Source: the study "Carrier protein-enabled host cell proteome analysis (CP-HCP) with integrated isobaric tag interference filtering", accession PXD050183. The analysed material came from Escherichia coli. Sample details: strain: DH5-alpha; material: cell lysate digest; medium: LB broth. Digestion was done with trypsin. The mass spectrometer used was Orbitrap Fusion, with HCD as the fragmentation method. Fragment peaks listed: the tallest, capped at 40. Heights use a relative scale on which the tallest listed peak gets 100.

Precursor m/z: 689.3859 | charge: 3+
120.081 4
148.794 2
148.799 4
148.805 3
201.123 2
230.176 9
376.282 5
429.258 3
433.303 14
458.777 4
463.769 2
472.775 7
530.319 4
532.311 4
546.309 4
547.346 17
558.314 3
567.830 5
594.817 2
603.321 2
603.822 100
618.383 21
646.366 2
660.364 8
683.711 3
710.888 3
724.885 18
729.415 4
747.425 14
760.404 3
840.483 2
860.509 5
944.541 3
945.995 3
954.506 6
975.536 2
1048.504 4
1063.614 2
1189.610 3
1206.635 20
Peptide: [TMT6plex]-LRGETASFDIEANGK[TMT6plex] (confident, 99%)
Mods: a TMT 6/10/11-plex tag on the N-terminus and a TMT 6/10/11-plex tag on K15
Theoretical neutral mass: 2065.1210 Da
Precursor error: +7.2 ppm
Matched intensity: 82%
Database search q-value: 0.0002
Source protein: DNA-directed RNA polymerase subunit beta (rpoB, P0A8V4)
Position in protein: 246-260
Species: Escherichia coli
Observed mass: 2065.136 Da
Stretches of unproven order: L1-A6
Peak labels: 120.081 = imm. F; 376.282 = y1; 429.258 = b6^2+; 433.303 = y2; 463.769 = b7-H2O^2+; 472.775 = b7^2+; 530.319 = y3-NH3; 546.309 = b8^2+; 547.346 = y3; 594.817 = b9-H2O^2+; 603.822 = b9^2+; 618.383 = y4; 660.364 = b10^2+; 683.711 = precursor-NH3^3+; 724.885 = b11^2+; 729.415 = y5-H2O; 747.425 = y5; 760.404 = b12^2+; 840.483 = b6-NH3; 860.509 = y6; 944.541 = b7; 975.536 = y7; 1189.610 = b9-NH3; 1206.635 = b9